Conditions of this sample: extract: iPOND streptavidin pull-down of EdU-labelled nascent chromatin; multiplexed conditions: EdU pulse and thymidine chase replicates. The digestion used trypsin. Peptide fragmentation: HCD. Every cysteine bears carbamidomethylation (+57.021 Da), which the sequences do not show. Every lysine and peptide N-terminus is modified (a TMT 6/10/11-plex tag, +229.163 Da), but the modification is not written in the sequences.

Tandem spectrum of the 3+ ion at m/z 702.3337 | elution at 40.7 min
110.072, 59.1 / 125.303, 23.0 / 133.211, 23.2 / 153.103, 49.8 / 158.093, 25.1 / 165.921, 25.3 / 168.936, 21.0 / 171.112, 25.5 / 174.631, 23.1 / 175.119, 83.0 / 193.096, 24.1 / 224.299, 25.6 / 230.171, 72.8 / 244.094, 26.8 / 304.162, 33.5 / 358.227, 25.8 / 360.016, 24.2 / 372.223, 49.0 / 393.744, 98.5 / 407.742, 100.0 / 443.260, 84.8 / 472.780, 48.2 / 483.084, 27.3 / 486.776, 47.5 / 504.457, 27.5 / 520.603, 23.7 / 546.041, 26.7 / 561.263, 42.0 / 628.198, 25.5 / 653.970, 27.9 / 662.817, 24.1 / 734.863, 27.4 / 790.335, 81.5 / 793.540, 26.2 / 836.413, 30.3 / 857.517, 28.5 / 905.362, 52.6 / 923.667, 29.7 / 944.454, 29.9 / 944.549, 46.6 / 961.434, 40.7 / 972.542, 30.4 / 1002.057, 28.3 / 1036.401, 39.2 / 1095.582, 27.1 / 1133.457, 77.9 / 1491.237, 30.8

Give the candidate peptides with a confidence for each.
RAAQSAASPMDNDQEER
Reliability: secure
Close rivals: n/a

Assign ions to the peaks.
175.119 -> y1 +R; 304.162 -> y2 +E; 561.263 -> y4 +QE; 790.335 -> y6 +ND; 905.362 -> y7 +D; 1036.401 -> y8 +M; 1133.457 -> y9 +P; 372.223 -> b5++; 407.742 -> b6++ +A; 443.260 -> b7++ +A; 972.542 -> b8 +S; 486.776 -> b8++; 158.093 -> y1-NH3; 944.549 -> a8; 230.171 -> whole tag

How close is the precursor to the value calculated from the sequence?
The computed m/z is 702.3342; the error is therefore -0.6 ppm.

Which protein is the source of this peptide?
Caseinolytic protease chaperone subunit, isoform C (ClpX, A0A0B4LID7), residues 494 to 510.

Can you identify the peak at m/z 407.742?
What appears at m/z 407.742 is b6++, namely the first 6 residues (RAAQSA), charge 2+.